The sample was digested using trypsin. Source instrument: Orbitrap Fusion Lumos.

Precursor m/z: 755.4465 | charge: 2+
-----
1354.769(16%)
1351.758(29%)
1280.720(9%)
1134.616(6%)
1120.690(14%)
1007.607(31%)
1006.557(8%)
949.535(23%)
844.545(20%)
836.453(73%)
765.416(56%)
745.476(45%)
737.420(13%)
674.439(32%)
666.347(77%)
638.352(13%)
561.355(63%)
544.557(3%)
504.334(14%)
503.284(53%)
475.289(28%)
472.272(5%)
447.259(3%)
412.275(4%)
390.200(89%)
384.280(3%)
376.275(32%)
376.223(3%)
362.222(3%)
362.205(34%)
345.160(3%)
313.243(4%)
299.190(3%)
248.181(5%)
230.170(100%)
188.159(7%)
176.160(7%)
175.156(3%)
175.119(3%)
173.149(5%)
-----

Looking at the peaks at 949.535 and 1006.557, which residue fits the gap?
Measured gap 57.022 versus residue mass 57.021: a match to glycine (G).

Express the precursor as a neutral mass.
With 1.00728 as the proton mass, (m/z − 1.00728) × 2 = 1508.878 Da.

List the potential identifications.
* [TMT6plex]-C[Carbamidomethyl]IYVAIGQK[TMT6plex] (prob. 99%)

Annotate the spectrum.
[(230.170, "intact tag"), (390.200, "b1"), (666.347, "b3"), (836.453, "b5"), (561.355, "y3"), (765.416, "b4"), (503.284, "b2"), (745.476, "y5"), (362.205, "a1"), (674.439, "y4"), (376.275, "y1"), (1007.607, "y7"), (475.289, "a2"), (949.535, "b6"), (844.545, "y6"), (504.334, "y2"), (1120.690, "y8"), (737.420, "a4"), (638.352, "a3"), (1006.557, "b7"), (1134.616, "b8"), (447.259, "IYVA internal"), (376.223, "IYV internal")]

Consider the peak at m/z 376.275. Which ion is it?
The ion observed at m/z 376.275 is y1. It represents the last residue (K), charge 1+.

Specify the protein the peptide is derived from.
ATP synthase F(1) complex subunit alpha, mitochondrial (Atp5f1a, Q03265), residues 244 to 252.

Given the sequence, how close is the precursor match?
Theoretical m/z = 755.4468, thus error = -0.4 ppm.

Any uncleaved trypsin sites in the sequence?
It has none.